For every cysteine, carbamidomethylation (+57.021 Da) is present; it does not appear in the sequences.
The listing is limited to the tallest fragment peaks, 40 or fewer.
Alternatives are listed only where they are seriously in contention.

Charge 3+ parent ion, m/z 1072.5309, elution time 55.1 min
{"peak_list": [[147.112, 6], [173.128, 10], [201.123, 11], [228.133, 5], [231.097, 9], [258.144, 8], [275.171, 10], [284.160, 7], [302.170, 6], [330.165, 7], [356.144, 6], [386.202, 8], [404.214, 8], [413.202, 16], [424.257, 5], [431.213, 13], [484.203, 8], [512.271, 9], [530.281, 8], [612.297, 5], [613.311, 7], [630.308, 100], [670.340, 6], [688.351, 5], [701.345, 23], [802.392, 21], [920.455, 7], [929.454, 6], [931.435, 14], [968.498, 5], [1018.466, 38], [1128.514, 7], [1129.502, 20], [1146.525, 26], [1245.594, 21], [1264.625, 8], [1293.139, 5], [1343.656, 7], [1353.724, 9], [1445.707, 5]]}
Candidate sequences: {"SLTEVTGPPTKLESSQDSLVQSETAPEEQK": "99%"}
Mods: none
Precursor mass error: -0.6 ppm
Intensity explained: 98%
Bond coverage: 19 of 29
Measured neutral mass: 3214.571 Da
Order not shown by the fragments: S1-L2, P8-E13, S14-D17, P26-E27
Peak labels:
y5 630.308
y9 1018.466
y10 1146.525
y6 701.345
y11 1245.594
y7 802.392
y10-NH3 1129.502
b4-H2O 413.202
y8 931.435
b4 431.213
b2 201.123
y2 275.171
a2 173.128
b5-H2O 512.271
internal TE 231.097
b13 1353.724
y3-H2O 386.202
internal PEEQ 484.203
b5 530.281
y23²⁺ 1264.625
y3 404.214
y2-NH3 258.144
y10-H2O 1128.514
internal TEV 330.165
b3-H2O 284.160
y25²⁺ 1343.656
b18-H2O²⁺ 920.455
b18²⁺ 929.454
b7-H2O 670.340
b3 302.170
internal PEE 356.144
y1 147.112
y5-H2O 612.297
b7 688.351
y24²⁺ 1293.139
internal VQ 228.133
y13 1445.707
internal PPTK 424.257

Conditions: Derived from Homo sapiens. Sample details: material: ejaculated spermatozoa. Digestion protease: trypsin. The method of fragmentation was HCD.